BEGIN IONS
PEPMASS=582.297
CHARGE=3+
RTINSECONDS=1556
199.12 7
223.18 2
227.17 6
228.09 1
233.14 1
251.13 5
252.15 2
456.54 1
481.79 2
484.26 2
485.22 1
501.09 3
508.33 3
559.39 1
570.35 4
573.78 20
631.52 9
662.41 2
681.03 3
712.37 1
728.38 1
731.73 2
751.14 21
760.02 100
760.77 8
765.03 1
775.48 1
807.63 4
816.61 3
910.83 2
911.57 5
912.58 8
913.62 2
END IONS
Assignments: y9²⁺ (508.33), y11²⁺ (631.52), y12²⁺ (681.03), y13²⁺ (731.73), y14²⁺ (760.02), y15²⁺ (816.61), b2 (227.17), b5 (484.26), y14-H2O²⁺ (751.14), a2 (199.12)
Leading candidate: LIGTVMDAHTEETSIK, fairly confident, 90%
Modifications: none
Molecular formula: C74H125N19O27S
Calculated monoisotopic mass: 1743.8713 Da
Share of listed intensity explained: 66%
Bond coverage: 6 of 15
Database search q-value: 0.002
Organism: Trypanosoma brucei
Neutral mass: 1743.869 Da
Residues the ladder does not order: M6-D7, A8-K16

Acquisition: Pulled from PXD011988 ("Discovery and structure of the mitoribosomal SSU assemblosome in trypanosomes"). Organism: Trypanosoma brucei brucei TREU927. Experimental condition: strain: TREU927; material: affinity-purified mitoribosomal small subunit assembly intermediate. Digestion enzyme: trypsin. Source instrument: LTQ Orbitrap Elite. Fragments were measured at unit resolution, so match them within 0.5 m/z.